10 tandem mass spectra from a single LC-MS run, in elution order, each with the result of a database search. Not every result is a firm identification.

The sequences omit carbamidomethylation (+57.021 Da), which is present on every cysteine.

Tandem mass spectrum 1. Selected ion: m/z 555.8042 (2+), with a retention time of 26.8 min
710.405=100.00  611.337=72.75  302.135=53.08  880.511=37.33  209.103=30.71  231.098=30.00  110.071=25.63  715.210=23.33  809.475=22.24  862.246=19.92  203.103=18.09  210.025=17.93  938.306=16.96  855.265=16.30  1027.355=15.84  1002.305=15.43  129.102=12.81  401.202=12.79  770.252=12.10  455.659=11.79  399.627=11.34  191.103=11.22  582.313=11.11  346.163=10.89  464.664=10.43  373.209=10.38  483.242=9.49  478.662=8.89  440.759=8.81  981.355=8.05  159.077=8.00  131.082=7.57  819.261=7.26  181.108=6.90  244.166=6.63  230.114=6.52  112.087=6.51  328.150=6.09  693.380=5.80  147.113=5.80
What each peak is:
y1 +K	147.113
y6	611.337
y7 +V	710.405
y8 +V	809.475
y9 +A	880.511
y9^2	440.759
b2 +TE	231.098
b3 +A	302.135
b4 +V	401.202
y1-H2O	129.102
y7-NH3	693.380
a2	203.103
a4	373.209
imm H	110.071
imm R-NH3	112.087
Possible identities:
1. TEAVVGGGHRK (probable)
Chemical formula: C46H79N17O15; Explained intensity: 58%; Backbone bonds with an ion: 5 of 10; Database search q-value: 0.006

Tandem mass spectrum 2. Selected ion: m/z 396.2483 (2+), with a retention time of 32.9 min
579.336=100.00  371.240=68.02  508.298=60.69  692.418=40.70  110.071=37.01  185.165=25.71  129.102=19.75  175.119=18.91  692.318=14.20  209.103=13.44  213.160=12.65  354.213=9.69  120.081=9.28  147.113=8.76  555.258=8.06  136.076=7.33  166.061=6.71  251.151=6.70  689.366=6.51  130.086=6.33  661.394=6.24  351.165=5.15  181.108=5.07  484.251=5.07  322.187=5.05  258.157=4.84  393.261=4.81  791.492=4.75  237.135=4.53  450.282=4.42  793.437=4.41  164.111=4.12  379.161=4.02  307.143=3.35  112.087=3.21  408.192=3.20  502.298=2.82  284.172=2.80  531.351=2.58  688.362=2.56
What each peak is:
y1 +R	175.119
y3 +PV	371.240
y4 +H	508.298
y5 +A	579.336
y6 +L	692.418
b2 +VL	213.160
y3-NH3	354.213
a2	185.165
p	791.492
int. AH-CO	181.108
int. AH	209.103
int. LAH	322.187
imm H	110.071
imm R-NH3	112.087
Possible identities:
1. VLAHPVR (probable)
Chemical formula: C36H62N12O8; Explained intensity: 72%; Backbone bonds with an ion: 5 of 6; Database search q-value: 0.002

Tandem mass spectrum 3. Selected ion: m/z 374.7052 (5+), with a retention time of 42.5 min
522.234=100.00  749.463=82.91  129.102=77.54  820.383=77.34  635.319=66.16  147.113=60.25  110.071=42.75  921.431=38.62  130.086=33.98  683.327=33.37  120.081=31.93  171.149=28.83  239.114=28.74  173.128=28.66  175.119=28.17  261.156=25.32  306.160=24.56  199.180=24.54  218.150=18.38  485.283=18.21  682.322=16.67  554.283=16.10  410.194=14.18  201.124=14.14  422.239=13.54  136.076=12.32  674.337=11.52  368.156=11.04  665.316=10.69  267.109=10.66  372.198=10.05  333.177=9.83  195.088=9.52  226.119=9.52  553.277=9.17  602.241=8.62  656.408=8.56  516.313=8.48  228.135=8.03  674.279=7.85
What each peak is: none made
Possible identities: unidentified

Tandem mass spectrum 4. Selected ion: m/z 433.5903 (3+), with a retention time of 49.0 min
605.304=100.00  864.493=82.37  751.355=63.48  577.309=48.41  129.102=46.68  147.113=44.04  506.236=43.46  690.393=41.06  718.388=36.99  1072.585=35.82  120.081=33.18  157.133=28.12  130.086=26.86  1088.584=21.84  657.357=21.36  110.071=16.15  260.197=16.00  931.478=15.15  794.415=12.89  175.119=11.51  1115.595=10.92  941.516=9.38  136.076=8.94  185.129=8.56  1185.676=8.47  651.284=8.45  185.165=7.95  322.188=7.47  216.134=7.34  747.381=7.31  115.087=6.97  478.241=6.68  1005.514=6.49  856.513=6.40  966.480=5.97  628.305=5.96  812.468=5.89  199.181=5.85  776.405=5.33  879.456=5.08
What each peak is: none made
Possible identities: unassigned

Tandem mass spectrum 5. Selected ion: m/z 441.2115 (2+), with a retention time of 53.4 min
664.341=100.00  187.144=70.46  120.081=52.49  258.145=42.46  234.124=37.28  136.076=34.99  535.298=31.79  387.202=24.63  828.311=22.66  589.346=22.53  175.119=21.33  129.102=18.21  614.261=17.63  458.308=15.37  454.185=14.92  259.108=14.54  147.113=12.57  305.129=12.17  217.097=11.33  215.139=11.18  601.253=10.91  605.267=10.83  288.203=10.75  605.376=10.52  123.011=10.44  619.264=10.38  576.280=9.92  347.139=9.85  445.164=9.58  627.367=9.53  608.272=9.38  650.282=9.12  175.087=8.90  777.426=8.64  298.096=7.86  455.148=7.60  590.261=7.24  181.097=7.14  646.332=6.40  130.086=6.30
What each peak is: none made
Possible identities: unassigned

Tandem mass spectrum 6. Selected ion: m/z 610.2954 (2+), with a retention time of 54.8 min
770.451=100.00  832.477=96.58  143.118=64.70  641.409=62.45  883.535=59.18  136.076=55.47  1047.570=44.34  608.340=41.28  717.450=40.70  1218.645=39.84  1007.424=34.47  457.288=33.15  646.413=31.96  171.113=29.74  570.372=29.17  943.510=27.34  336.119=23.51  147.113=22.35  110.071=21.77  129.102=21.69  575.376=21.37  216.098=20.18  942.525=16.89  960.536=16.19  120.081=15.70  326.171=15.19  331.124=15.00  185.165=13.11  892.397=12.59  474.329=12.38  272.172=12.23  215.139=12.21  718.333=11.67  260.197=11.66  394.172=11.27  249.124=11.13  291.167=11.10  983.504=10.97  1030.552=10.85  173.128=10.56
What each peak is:
y5	718.333
y7 +SS	892.397
y8 +D	1007.424
a2	185.165
Possible identities:
1. LVDSSPEMWR (possible)

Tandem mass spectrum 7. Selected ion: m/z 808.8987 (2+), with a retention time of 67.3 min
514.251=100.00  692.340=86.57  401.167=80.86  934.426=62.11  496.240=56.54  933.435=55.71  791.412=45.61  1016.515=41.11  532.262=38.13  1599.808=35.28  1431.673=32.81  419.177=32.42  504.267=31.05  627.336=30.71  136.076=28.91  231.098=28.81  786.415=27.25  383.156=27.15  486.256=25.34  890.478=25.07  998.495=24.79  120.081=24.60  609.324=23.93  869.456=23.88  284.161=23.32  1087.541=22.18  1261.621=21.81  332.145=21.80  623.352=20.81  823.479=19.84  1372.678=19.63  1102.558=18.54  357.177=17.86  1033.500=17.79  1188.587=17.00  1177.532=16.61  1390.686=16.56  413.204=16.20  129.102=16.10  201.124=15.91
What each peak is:
y4	496.240
y9	1177.532
y1-H2O	129.102
y2-NH3	201.124
imm F	120.081
imm Y	136.076
Possible identities:
1. TPQLYLEEFYDAK (possible)

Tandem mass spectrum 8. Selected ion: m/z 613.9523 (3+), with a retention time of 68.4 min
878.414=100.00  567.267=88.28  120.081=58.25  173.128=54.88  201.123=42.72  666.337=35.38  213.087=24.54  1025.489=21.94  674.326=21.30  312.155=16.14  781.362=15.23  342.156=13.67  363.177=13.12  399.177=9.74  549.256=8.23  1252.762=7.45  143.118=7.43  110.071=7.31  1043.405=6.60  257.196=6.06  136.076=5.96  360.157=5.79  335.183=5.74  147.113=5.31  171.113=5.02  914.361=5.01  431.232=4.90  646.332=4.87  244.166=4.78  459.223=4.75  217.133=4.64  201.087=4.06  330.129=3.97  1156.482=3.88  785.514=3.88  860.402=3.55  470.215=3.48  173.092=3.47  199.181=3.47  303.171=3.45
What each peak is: none made
Possible identities: unassigned

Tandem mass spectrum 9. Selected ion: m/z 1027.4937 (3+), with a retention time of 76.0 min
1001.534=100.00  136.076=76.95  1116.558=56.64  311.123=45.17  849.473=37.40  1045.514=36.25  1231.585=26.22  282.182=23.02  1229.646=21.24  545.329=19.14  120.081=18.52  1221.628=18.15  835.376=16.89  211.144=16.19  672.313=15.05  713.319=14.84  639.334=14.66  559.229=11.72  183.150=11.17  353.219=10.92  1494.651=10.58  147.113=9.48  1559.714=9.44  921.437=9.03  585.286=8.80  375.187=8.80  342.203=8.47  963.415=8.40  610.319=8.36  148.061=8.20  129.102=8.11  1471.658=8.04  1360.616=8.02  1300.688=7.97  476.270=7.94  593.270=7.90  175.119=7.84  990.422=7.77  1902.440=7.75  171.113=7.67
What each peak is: none made
Possible identities: unidentified

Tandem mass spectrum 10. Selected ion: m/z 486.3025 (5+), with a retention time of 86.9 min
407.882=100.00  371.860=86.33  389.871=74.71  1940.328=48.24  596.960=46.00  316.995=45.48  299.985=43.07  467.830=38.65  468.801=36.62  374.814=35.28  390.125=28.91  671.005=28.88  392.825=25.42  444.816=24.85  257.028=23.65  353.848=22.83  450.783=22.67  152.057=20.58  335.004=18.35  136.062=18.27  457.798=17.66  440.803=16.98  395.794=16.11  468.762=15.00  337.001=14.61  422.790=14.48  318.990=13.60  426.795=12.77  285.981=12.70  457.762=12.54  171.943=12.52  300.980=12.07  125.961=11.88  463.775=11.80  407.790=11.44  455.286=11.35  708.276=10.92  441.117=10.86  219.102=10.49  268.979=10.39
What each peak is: none made
Possible identities: no confident match

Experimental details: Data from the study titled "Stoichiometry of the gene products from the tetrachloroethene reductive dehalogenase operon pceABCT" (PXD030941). Cleaved with trypsin. MS/MS acquired on Orbitrap Exploris 480.